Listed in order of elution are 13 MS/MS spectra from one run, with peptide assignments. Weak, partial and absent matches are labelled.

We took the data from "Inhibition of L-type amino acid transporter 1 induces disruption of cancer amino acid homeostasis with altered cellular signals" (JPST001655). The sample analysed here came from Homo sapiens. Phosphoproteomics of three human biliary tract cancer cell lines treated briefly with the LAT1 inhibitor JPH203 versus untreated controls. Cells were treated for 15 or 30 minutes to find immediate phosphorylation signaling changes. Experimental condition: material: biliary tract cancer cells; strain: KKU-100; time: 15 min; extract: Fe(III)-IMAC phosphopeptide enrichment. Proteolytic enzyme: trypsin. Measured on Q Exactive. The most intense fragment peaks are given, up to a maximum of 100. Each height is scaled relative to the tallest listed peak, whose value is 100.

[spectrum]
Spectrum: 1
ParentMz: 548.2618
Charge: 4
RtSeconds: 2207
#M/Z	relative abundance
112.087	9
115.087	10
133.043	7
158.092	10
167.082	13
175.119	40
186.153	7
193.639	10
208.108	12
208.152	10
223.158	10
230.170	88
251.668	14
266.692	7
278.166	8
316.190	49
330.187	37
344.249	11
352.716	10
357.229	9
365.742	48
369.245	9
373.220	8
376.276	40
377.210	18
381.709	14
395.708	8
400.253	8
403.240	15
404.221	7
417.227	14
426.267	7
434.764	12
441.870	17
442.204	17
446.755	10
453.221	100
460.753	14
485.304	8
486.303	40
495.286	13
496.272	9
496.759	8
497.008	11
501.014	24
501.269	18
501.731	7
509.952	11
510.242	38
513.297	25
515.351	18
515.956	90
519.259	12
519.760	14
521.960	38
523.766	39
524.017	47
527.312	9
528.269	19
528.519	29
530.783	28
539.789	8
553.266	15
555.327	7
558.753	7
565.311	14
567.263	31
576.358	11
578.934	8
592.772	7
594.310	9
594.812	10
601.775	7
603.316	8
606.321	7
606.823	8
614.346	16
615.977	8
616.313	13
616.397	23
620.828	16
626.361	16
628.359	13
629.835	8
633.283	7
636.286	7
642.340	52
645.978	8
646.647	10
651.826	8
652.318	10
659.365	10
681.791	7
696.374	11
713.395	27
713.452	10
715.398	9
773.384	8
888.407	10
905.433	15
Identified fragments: 453.221 is b_6^2; 230.170 is whole tag; 642.340 is b_4-NH3; 365.742 is y_4^2; 524.017 is parent-H3PO4^4+i; 376.276 is y_1; 523.766 is parent-H3PO4^4; 510.242 is b_7^2; 330.187 is b_4^2; 567.263 is b_8^2; 513.297 is b_3-NH3; 616.397 is y_3-NH3; 515.351 is y_2-NH3; 905.433 is b_6; 659.365 is b_4; 594.812 is y_8-H3PO4^2+i; 888.407 is b_6-NH3; 713.452 is y_4-NH3; 193.639 is b_1^2; 594.310 is y_8-H3PO4^2; 357.229 is y_4-NH3^2; 112.087 is imm R-NH3; 773.384 is b_5-NH3; 395.708 is b_5^2; 400.253 is y_5-H3PO4^2; 651.826 is y_9-H3PO4^2; 501.731 is b_7-NH3^2; 558.753 is b_8-NH3^2; 681.791 is b_10-H3PO4^2; 426.267 is b_2-NH3; 266.692 is y_2^2; 133.043 is imm C(cam)
Best hit: [TMT6plex]-RGSEMDNNC[Carbamidomethyl]S[Phospho]PTRK[TMT6plex]
Confidence: 0.99

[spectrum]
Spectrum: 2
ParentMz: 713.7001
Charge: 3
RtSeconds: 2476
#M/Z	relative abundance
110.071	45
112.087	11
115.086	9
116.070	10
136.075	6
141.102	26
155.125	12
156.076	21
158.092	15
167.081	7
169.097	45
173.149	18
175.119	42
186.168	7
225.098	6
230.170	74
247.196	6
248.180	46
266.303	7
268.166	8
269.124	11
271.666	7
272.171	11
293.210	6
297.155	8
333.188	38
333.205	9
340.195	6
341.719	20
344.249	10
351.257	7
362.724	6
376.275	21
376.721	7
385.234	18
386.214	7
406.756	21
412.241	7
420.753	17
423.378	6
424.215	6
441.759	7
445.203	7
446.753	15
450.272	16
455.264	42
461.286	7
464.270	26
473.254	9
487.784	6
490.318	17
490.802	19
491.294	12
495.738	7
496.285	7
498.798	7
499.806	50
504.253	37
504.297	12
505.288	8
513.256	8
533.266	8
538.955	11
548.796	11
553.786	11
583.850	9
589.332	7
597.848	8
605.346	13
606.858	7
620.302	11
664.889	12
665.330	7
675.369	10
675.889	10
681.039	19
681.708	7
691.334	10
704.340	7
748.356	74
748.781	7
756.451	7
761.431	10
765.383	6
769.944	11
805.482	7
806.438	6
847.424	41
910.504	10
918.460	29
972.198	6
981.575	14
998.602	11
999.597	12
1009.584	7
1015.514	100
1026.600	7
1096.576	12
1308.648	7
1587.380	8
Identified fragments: 1015.514 is y_11; 748.356 is y_8; 230.170 is whole tag; 175.119 is y_1; 847.424 is y_9; 333.188 is y_3; 504.253 is b_7-H2O^2; 918.460 is y_10; 464.270 is b_7-H3PO4^2; 341.719 is b_4-H3PO4^2; 681.039 is parent-H3PO4^3; 385.234 is b_5-H3PO4^2; 420.753 is b_6-H3PO4^2; 158.092 is y_1-NH3; 1096.576 is y_12-H2O; 112.087 is imm R-NH3; 620.302 is y_6; 553.786 is b_8-H2O^2; 691.334 is y_7; 675.889 is b_12-H3PO4^2; 268.166 is int. VPA; 597.848 is b_10-H3PO4^2; 533.266 is y_5; 513.256 is b_7^2; 1026.600 is b_8-H3PO4; 445.203 is y_4-NH3; 424.215 is y_9^2
Best hit: [TMT6plex]-RRAS[Phospho]SASVPAVGASAEGTR
Confidence: 0.90
Other candidates: [TMT6plex]-RRASS[Phospho]ASVPAVGASAEGTR, 0.10
The doubt is over which residue is modified.

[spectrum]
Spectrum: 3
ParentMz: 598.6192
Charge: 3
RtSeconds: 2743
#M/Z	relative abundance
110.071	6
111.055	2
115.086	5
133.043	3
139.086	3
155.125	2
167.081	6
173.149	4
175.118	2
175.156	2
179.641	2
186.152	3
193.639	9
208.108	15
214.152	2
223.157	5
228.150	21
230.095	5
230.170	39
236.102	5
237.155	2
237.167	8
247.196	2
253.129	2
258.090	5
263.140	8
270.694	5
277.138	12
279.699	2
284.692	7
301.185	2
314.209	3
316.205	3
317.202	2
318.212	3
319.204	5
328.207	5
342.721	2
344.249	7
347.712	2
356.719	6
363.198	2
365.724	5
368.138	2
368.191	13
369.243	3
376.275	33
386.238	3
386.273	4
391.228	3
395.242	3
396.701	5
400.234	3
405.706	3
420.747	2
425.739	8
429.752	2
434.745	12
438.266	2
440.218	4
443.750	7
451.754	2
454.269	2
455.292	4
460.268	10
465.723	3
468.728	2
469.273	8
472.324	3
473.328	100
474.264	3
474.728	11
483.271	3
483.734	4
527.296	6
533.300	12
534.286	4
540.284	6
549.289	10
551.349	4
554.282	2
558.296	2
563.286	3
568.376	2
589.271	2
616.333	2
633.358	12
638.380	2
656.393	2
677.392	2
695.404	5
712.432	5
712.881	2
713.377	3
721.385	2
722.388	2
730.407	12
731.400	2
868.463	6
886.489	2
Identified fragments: 473.328 is y_2; 230.170 is whole tag; 376.275 is y_1; 228.150 is b_2-H3PO4^2; 368.191 is b_4-H2O^2; 277.138 is b_2^2; 633.358 is y_3; 730.407 is y_4; 193.639 is b_1^2; 237.167 is y_2^2; 284.692 is b_3-H3PO4^2; 356.719 is b_5-H3PO4^2; 230.095 is int. PC[Carbamidomethyl]-CO; 396.701 is b_5-H2O^2; 712.432 is b_5-H3PO4; 328.207 is b_4-H3PO4^2; 258.090 is int. PC[Carbamidomethyl]; 440.218 is b_6-H2O^2; 455.292 is b_2-H3PO4; 386.273 is b_1; 483.734 is b_7-H3PO4^2; 133.043 is imm C(cam); 400.234 is b_6-H3PO4^2; 405.706 is b_5^2; 713.377 is y_4-NH3; 616.333 is y_3-NH3; 568.376 is b_3-H3PO4
Best hit: [TMT6plex]-RS[Phospho]LSGSS[Phospho]PC[Carbamidomethyl]PK[TMT6plex]
Confidence: 0.50
Other candidates: [TMT6plex]-RS[Phospho]LSGS[Phospho]SPC[Carbamidomethyl]PK[TMT6plex], 0.45
The doubt is over which residue is modified.

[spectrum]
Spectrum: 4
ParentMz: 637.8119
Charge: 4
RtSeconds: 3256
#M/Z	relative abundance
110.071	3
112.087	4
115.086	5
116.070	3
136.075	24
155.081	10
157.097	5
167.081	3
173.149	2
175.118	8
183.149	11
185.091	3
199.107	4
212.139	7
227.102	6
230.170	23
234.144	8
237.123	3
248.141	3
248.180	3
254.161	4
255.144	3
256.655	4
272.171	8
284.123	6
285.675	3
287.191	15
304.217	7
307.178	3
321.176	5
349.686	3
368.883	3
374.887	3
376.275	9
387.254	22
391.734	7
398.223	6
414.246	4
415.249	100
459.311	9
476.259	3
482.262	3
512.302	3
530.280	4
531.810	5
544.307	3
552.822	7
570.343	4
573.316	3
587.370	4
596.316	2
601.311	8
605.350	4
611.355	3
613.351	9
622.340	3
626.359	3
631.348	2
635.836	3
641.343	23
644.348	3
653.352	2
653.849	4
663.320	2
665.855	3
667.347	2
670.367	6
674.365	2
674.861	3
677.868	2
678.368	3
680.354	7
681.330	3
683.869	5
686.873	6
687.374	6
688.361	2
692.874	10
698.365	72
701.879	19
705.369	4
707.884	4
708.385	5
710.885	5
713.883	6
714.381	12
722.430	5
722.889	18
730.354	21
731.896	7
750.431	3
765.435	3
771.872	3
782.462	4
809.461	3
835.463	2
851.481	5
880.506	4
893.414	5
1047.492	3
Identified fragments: 415.249 is b_2; 698.365 is b_5; 230.170 is whole tag; 641.343 is b_4; 387.254 is a_2; 287.191 is b_1; 613.351 is a_4; 272.171 is y_2; 175.118 is y_1; 391.734 is y_7^2; 680.354 is b_5-H2O; 552.822 is y_10-H3PO4^2; 670.367 is a_5; 284.123 is int. PEG; 398.223 is b_2-NH3; 851.481 is y_8-H3PO4; 782.462 is y_7; 254.161 is y_2-H2O; 112.087 is imm R-NH3; 414.246 is int. SGLR; 512.302 is b_3; 482.262 is int. PLPSS; 771.872 is y_14-H3PO4^2; 255.144 is y_2-NH3; 765.435 is y_7-NH3
Best hit: [TMT6plex]-GQPEGPLPSSS[Phospho]PRS[Phospho]PSGLRPR
Confidence: 0.75
Other candidates: [TMT6plex]-GQPEGPLPS[Phospho]SSPRS[Phospho]PSGLRPR, 0.15; [TMT6plex]-GQPEGPLPSS[Phospho]SPRS[Phospho]PSGLRPR, 0.10
The doubt is over which residue is modified.

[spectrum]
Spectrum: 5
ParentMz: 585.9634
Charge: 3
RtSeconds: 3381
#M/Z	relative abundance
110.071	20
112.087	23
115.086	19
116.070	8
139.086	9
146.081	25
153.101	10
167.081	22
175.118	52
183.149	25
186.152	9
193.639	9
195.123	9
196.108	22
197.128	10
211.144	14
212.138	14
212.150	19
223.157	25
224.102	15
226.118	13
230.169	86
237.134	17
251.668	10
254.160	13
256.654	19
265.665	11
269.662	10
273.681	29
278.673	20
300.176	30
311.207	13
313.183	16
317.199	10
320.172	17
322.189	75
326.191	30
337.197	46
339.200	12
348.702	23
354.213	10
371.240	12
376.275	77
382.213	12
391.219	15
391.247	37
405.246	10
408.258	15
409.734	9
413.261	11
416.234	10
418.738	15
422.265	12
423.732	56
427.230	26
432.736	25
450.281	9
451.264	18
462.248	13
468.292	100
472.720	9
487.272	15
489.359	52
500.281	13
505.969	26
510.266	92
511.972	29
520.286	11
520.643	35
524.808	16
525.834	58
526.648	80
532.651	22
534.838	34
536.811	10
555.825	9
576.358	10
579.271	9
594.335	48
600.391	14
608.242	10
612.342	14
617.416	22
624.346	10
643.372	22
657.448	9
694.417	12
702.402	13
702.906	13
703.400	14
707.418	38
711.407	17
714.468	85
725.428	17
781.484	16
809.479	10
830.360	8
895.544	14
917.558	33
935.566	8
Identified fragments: 468.292 is y_4; 230.169 is whole tag; 322.189 is b_4-H3PO4^2; 175.118 is y_1; 594.335 is y_6-H3PO4; 707.418 is y_7-H3PO4; 917.558 is y_9-H3PO4; 112.087 is imm R-NH3; 643.372 is b_4-H3PO4; 278.673 is b_3-H3PO4^2; 451.264 is y_4-NH3; 371.240 is y_3; 354.213 is y_3-NH3; 193.639 is b_1^2; 450.281 is y_4-H2O
Best hit: [TMT6plex]-RST[Phospho]SPIIGS[Phospho]PPVR
Confidence: 0.45
Other candidates: [TMT6plex]-RSTS[Phospho]PIIGS[Phospho]PPVR, 0.40; [TMT6plex]-RS[Phospho]TSPIIGS[Phospho]PPVR, 0.10
The doubt is over which residue is modified.

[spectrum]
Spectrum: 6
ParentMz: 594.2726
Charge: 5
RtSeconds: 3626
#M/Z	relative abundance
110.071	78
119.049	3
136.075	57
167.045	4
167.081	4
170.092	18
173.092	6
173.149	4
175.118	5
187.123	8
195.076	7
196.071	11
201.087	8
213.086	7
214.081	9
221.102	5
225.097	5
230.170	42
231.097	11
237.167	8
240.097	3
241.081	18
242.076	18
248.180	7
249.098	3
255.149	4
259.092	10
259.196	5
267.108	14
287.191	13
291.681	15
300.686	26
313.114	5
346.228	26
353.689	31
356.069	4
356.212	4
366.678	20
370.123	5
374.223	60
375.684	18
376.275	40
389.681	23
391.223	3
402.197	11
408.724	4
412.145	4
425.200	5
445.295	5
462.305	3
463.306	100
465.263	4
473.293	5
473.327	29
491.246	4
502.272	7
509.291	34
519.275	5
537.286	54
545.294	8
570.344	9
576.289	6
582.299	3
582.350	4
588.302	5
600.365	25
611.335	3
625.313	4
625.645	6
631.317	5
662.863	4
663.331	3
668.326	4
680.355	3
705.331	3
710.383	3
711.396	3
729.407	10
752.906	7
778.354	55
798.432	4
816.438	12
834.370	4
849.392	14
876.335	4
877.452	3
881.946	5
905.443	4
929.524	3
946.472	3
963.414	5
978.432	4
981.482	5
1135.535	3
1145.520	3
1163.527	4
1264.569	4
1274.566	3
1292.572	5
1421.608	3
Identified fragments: 463.306 is y_2; 110.071 is imm H; 374.223 is b_2; 136.075 is imm Y; 778.354 is b_6-H3PO4; 537.286 is b_3; 230.170 is whole tag; 376.275 is y_1; 509.291 is a_3; 346.228 is a_2; 300.686 is y_3^2; 600.365 is y_3; 241.081 is int. EE-H2O; 291.681 is y_3-H2O^2; 267.108 is int. EH; 849.392 is b_7-H3PO4; 287.191 is b_1; 816.438 is y_5; 231.097 is int. EE-CO; 259.092 is int. EE; 729.407 is y_4; 201.087 is int. AE; 752.906 is y_10^2; 502.272 is y_10^3; 576.289 is int. YRQQ; 173.092 is int. AE-CO; 259.196 is a_1; 881.946 is y_12^2; 519.275 is b_3-H2O; 445.295 is y_2-H2O; 225.097 is int. HS; 631.317 is y_13^3; 588.302 is y_12^3; 798.432 is y_5-H2O; 662.863 is y_9-NH3^2; 582.350 is y_3-H2O; 408.724 is y_5^2; 356.212 is b_2-H2O; 978.432 is b_8-H3PO4; 465.263 is y_6^2; 876.335 is b_6; 663.331 is b_5-H3PO4; 946.472 is y_13^2; 929.524 is y_6; 249.098 is int. EH-H2O; 711.396 is y_4-H2O
Best hit: [TMT6plex]-GSYGS[Phospho]DAEEEEYRQQLSEHSK[TMT6plex]
Confidence: 0.98

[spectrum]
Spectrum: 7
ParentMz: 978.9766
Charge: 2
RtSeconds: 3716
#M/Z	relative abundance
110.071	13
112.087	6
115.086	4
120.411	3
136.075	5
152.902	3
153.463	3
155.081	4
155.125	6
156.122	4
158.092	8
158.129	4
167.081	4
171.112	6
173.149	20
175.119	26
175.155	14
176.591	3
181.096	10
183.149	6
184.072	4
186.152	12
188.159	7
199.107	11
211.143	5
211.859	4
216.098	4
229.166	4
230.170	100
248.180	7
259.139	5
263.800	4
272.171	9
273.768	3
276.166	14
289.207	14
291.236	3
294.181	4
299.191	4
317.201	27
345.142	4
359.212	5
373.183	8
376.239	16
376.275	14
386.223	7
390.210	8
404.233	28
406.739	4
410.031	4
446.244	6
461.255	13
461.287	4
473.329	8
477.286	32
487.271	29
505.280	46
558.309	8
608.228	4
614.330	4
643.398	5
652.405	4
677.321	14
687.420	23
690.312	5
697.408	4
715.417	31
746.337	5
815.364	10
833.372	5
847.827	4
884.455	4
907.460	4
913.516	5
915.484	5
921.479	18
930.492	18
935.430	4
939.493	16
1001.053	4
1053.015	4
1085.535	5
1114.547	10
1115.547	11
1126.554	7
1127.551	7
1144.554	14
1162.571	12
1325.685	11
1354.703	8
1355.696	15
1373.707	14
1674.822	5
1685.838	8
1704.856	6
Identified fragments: 230.170 is whole tag; 505.280 is b_3; 477.286 is a_3; 715.417 is b_5; 487.271 is b_3-H2O; 404.233 is b_2; 317.201 is b_1; 175.119 is y_1; 687.420 is a_5; 376.239 is a_2; 276.166 is y_2; 1144.554 is y_11-H3PO4; 289.207 is a_1; 677.321 is y_6; 158.092 is y_1-NH3; 390.210 is y_3; 1354.703 is y_13-H3PO4; 373.183 is y_3-NH3; 386.223 is b_2-H2O; 112.087 is imm R-NH3; 746.337 is y_7-H3PO4; 913.516 is b_7; 259.139 is y_2-NH3; 833.372 is y_8-H3PO4; 697.408 is b_5-H2O; 345.142 is int. ENT
Best hit: [TMT6plex]-SSTPLPTISS[Phospho]SAENTR
Confidence: 0.85
Other candidates: [TMT6plex]-SSTPLPTIS[Phospho]SSAENTR, 0.10
The doubt is over which residue is modified.

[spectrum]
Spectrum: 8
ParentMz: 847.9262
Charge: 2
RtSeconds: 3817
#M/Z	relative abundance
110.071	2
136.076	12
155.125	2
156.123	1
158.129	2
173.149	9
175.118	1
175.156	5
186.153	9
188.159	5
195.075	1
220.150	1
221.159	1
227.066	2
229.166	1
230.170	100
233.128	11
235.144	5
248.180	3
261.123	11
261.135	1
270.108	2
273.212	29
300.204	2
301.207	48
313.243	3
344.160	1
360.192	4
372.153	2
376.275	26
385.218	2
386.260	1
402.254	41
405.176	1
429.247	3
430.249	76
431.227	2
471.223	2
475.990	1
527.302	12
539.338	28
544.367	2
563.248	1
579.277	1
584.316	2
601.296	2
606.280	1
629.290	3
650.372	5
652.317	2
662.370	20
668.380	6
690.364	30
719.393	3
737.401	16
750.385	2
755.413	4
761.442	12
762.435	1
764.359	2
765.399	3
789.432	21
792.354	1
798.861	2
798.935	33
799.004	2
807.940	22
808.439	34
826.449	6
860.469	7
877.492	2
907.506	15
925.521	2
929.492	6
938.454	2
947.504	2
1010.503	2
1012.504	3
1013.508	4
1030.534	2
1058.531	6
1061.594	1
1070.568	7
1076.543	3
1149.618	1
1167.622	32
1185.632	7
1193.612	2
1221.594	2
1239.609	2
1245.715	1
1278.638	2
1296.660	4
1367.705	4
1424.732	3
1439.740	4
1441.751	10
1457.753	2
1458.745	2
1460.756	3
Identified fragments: 230.170 is whole tag; 430.249 is b_2; 301.207 is b_1; 402.254 is a_2; 808.439 is y_5-H3PO4; 798.935 is parent-H3PO4^2; 1167.622 is y_8-H3PO4; 690.364 is b_4; 273.212 is a_1; 539.338 is y_2; 376.275 is y_1; 789.432 is b_5; 662.370 is a_4; 737.401 is y_4-H3PO4; 907.506 is y_6-H3PO4; 527.302 is b_3; 761.442 is a_5; 136.076 is imm Y; 233.128 is int. PY-CO; 261.123 is int. PY; 860.469 is b_6; 1070.568 is y_7-H3PO4; 668.380 is y_3; 929.492 is b_7-H3PO4; 1058.531 is b_8-H3PO4; 650.372 is y_3-H2O; 1296.660 is y_9-H3PO4; 360.192 is int. PYV; 1221.594 is b_9-H3PO4; 431.227 is int. PYVA; 584.316 is y_8-H3PO4^2
Best hit: [TMT6plex]-AEPYVAS[Phospho]EYK[TMT6plex]
Confidence: 0.99

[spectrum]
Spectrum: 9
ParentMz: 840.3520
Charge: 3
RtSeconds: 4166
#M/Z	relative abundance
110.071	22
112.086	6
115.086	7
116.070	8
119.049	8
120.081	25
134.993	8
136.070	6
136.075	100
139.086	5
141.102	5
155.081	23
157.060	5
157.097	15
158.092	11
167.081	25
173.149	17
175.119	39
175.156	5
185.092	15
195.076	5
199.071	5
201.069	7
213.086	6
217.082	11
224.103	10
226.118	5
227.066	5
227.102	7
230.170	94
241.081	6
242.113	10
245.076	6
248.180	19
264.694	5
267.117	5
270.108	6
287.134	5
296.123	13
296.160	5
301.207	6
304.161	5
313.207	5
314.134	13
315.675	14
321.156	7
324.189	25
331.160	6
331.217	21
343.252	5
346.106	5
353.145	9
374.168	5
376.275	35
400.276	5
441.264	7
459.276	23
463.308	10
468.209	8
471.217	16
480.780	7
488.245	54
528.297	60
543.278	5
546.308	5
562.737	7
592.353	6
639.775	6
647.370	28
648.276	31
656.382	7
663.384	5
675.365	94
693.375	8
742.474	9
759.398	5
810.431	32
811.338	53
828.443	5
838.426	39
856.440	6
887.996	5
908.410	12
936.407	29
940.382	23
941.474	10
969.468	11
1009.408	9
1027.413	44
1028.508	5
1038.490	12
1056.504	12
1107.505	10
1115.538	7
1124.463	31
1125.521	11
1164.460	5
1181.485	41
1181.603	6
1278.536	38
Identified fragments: 136.075 is imm Y; 230.170 is whole tag; 675.365 is b_4-H3PO4; 528.297 is b_3-H3PO4; 488.245 is y_4; 811.338 is y_6; 1027.413 is y_8; 1181.485 is y_10; 175.119 is y_1; 838.426 is b_5-H3PO4; 1278.536 is y_11; 1124.463 is y_9; 648.276 is y_5; 936.407 is b_5; 120.081 is imm F; 167.081 is int. SP-H2O; 940.382 is y_7; 155.081 is int. PG; 459.276 is b_2; 331.217 is b_1; 471.217 is y_4-NH3; 157.097 is int. SP-CO; 185.092 is int. SP; 296.123 is int. PSE-H2O; 314.134 is int. PSE; 908.410 is a_5; 1056.504 is b_7-H3PO4; 217.082 is int. SE; 969.468 is b_6-H3PO4; 158.092 is y_1-NH3; 224.103 is int. SPG-H2O; 242.113 is int. SPG; 1009.408 is y_8-H2O; 468.209 is int. PGPSE; 441.264 is b_2-H2O; 562.737 is y_9^2; 112.086 is imm R-NH3; 639.775 is y_11^2; 199.071 is int. SE-H2O; 287.134 is y_2-NH3; 1164.460 is y_10-NH3; 304.161 is y_2; 374.168 is y_3-NH3
Best hit: [TMT6plex]-TQS[Phospho]FYMSSPGPSEYC[Carbamidomethyl]PSER
Confidence: 0.85
Other candidates: [TMT6plex]-TQSFYMSS[Phospho]PGPSEYC[Carbamidomethyl]PSER, 0.05; [TMT6plex]-TQSFYMS[Phospho]SPGPSEYC[Carbamidomethyl]PSER, 0.05
The doubt is over which residue is modified.

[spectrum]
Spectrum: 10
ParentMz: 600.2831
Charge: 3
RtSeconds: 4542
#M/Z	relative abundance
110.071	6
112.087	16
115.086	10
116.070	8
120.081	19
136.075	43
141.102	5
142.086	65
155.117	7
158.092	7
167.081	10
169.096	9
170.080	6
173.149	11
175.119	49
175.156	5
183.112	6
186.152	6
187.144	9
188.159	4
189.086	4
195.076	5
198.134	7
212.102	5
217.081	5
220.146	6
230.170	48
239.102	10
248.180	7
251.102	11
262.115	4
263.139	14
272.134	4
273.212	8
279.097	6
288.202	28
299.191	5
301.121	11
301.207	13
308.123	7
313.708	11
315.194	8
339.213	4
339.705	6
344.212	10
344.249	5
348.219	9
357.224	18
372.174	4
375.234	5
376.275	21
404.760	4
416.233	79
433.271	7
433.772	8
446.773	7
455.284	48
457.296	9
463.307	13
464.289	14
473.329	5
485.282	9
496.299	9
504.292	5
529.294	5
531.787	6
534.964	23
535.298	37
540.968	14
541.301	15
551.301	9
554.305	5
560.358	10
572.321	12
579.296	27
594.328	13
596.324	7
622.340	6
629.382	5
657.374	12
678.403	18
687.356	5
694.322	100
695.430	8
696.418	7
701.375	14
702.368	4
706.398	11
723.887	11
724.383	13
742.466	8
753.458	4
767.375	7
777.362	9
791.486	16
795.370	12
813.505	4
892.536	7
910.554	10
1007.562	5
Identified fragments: 694.322 is b_4; 416.233 is b_2; 175.119 is y_1; 230.170 is whole tag; 136.075 is imm Y; 288.202 is y_2; 579.296 is b_3; 357.224 is y_3-H3PO4; 112.087 is imm R-NH3; 301.207 is b_1; 724.383 is y_5; 795.370 is b_5; 313.708 is y_5-H3PO4^2; 551.301 is a_3; 777.362 is b_5-H2O; 273.212 is a_1; 767.375 is a_5; 158.092 is y_1-NH3
Best hit: [TMT6plex]-ADYDTLS[Phospho]LRS[Phospho]LR
Confidence: 0.98

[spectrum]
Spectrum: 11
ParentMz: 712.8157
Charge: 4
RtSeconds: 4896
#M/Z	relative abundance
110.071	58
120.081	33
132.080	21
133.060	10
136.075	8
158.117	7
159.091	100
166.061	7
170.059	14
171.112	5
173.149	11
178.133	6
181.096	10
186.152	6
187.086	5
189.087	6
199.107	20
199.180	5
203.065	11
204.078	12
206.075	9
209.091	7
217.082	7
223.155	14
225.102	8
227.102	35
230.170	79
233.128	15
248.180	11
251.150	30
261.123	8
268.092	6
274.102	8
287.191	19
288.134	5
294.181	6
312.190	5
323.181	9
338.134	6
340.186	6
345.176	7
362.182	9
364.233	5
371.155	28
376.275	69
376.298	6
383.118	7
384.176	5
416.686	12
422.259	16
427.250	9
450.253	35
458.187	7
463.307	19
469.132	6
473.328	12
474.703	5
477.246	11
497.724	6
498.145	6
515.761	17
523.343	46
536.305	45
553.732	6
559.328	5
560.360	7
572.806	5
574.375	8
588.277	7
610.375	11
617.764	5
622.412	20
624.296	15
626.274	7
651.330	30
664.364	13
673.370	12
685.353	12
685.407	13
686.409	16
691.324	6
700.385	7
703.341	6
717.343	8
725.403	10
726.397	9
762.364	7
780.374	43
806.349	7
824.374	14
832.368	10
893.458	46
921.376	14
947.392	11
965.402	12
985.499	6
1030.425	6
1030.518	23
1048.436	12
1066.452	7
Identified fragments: 159.091 is imm W; 230.170 is whole tag; 376.275 is y_1; 110.071 is imm H; 893.458 is y_5; 536.305 is y_2; 780.374 is y_4; 450.253 is b_2; 651.330 is y_3; 1030.518 is y_6; 287.191 is b_1; 515.761 is y_6^2; 422.259 is a_2; 965.402 is b_7-H3PO4; 685.353 is y_9^2; 477.246 is int. PEIH; 136.075 is imm Y; 762.364 is y_4-H2O; 1066.452 is b_8-H3PO4; 340.186 is int. PEI; 364.233 is int. IHL
Best hit: [TMT6plex]-GYTS[Phospho]DDDTWEPEIHLEDC[Carbamidomethyl]K[TMT6plex]
Confidence: 0.50
Other candidates: [TMT6plex]-GYT[Phospho]SDDDTWEPEIHLEDC[Carbamidomethyl]K[TMT6plex], 0.45
The doubt is over which residue is modified.

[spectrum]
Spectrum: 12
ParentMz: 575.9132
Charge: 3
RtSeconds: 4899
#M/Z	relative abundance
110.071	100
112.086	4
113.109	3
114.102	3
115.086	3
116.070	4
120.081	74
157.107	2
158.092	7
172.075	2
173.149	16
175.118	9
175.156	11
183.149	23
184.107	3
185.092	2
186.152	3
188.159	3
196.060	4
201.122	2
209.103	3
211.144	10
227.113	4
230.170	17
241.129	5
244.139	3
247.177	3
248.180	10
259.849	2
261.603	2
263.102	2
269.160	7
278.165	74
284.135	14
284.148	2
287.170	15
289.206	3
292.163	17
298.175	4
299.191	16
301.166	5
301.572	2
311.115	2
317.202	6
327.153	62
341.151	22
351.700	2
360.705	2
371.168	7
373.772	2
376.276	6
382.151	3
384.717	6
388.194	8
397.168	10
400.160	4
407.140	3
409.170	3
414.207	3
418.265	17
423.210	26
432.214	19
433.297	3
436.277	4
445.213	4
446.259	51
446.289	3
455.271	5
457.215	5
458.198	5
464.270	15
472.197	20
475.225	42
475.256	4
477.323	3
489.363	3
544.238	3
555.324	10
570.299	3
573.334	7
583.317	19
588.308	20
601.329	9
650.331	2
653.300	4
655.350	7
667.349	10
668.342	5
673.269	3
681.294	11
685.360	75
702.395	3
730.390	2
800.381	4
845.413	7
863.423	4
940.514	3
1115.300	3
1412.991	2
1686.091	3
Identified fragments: 110.071 is imm H; 685.360 is y_7-H3PO4; 120.081 is imm F; 446.259 is b_2-H3PO4; 475.225 is y_5-H3PO4; 423.210 is b_5-H3PO4^2; 183.149 is int. PL-CO; 341.151 is b_3^2; 588.308 is y_6-H3PO4; 472.197 is b_5^2; 583.317 is b_3-H3PO4; 292.163 is b_3-H3PO4^2; 230.170 is whole tag; 681.294 is b_3; 211.144 is int. PL; 397.168 is b_1; 175.118 is y_1; 388.194 is y_4-H3PO4; 845.413 is b_5-H3PO4; 158.092 is y_1-NH3; 112.086 is imm R-NH3; 800.381 is y_8-H3PO4; 400.160 is int. HFD; 298.175 is int. PLS; 653.300 is a_3; 544.238 is b_2; 244.139 is y_2-H3PO4; 730.390 is b_4-H3PO4; 263.102 is int. FD; 157.107 is y_1-H2O; 201.122 is int. LS
Best hit: [TMT6plex]-S[Phospho]FHFDPLSSGS[Phospho]R
Confidence: 0.90
Other candidates: [TMT6plex]-S[Phospho]FHFDPLSS[Phospho]GSR, 0.05
The doubt is over which residue is modified.

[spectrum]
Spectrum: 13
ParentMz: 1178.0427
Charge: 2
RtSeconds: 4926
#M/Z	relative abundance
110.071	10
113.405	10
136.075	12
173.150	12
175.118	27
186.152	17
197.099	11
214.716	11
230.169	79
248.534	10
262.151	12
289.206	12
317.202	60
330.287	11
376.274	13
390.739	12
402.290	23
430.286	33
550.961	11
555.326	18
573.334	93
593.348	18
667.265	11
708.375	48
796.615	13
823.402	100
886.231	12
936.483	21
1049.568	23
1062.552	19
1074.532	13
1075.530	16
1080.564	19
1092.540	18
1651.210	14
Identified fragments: 823.402 is b_5; 573.334 is y_5; 230.169 is whole tag; 317.202 is b_1; 708.375 is b_4; 430.286 is b_2; 175.118 is y_1; 402.290 is a_2; 936.483 is b_6; 593.348 is b_3; 555.326 is y_5-H2O; 1092.540 is b_8-H3PO4; 289.206 is a_1; 262.151 is y_2; 136.075 is imm Y
Best hit: [TMT6plex]-SIYDDISS[Phospho]PGLGST[Phospho]PLTSR
Confidence: 0.55
Other candidates: [TMT6plex]-SIYDDIS[Phospho]SPGLGST[Phospho]PLTSR, 0.20; [TMT6plex]-SIYDDISS[Phospho]PGLGS[Phospho]TPLTSR, 0.10
The doubt is over which residue is modified.